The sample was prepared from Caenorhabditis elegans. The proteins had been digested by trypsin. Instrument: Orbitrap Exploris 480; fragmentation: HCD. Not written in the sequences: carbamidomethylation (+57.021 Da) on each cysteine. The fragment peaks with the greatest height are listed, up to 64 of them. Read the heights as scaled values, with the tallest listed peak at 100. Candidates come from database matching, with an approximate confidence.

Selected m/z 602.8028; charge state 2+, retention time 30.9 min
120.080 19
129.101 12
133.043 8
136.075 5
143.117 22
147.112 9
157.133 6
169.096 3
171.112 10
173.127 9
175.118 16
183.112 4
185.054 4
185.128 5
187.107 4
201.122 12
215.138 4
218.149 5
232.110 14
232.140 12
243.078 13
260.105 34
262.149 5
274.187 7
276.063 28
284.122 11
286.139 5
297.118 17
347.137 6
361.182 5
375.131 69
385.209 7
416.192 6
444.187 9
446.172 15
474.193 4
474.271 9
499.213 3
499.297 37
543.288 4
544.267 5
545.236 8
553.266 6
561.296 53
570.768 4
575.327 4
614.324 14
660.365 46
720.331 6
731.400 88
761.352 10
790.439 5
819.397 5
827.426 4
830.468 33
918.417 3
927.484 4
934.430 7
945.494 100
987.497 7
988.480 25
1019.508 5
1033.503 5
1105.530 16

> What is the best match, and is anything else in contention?
1. VCDVAVSLEGR [almost certain, 99%]

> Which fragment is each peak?
175.12 [y1], 232.14 [y2], 361.18 [y3], 561.30 [y5], 660.37 [y6], 731.40 [y7], 830.47 [y8], 945.49 [y9], 1105.53 [y10], 553.27 [y10++], 260.11 [b2], 375.13 [b3], 545.24 [b5], 543.29 [y5-H2O], 544.27 [y5-NH3], 927.48 [y9-H2O], 232.11 [a2], 347.14 [a3], 143.12 [internal VA-CO], 169.10 [internal VS-H2O], 171.11 [internal VA], 173.13 [internal SL-CO], 183.11 [internal SL-H2O], 187.11 [internal VS], 201.12 [internal SL], 276.06 [internal CD], 286.14 [internal DVA], 385.21 [internal DVAV], 446.17 [internal CDVA], 133.04 [immonium C(cam)]

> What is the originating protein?
Phosphatidylinositol-4,5-bisphosphate 4-phosphatase (pipp-4p, A0ACB0DPY6), residues 63 to 73.

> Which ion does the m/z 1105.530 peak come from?
Ion y10 is the peak at m/z 1105.530: the last 10 residues (CDVAVSLEGR), charge 1+.